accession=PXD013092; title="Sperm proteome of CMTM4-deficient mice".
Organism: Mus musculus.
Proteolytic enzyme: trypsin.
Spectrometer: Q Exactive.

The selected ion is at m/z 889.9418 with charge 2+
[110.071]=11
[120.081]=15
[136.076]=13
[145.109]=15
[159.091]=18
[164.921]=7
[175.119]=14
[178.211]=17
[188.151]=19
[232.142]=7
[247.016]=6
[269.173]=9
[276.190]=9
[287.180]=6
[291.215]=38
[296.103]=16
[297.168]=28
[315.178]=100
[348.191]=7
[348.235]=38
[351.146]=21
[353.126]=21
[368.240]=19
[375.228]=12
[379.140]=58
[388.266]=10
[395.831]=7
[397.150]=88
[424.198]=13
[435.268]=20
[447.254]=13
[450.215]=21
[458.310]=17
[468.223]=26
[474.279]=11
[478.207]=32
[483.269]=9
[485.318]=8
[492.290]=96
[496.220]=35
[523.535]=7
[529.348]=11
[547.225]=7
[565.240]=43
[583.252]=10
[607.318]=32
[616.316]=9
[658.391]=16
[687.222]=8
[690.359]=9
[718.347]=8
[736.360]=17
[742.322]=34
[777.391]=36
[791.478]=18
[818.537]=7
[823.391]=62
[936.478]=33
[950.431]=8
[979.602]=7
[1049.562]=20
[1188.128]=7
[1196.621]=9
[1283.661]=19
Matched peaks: y1 = 291.215 | y2 = 348.235 | y3 = 435.268 | y4 = 492.290 | y5 = 607.318 | y6 = 736.360 | y7 = 823.391 | y8 = 936.478 | y9 = 1049.562 | y10 = 1196.621 | y11 = 1283.661 | b1 = 296.103 | b2 = 397.150 | b3 = 496.220 | b4 = 583.252 | y4-H2O = 474.279 | y6-H2O = 718.347 | b2-H2O = 379.140 | b3-H2O = 478.207 | b4-H2O = 565.240 | a3 = 468.223 | SFL internal = 348.191 | imm(F) = 120.081 | tag ion = 145.109
Possible peptides:
1. [iTRAQ4plex]-C[Trioxidation]TVSFLLSEDGSGK[iTRAQ4plex]: 0.90
PTMs: an iTRAQ 4-plex tag on the N-terminus, trioxidation on C1 and an iTRAQ 4-plex tag on K14
Chemical formula: C69[13C]6H123N17[15N]2O28S
Theoretical neutral mass: 1777.8648 Da
Intensity explained: 55%
Bond coverage: 13 of 13
Source protein: Hexokinase-1 (Hk1, P17710)
Neutral mass: 1777.869 Da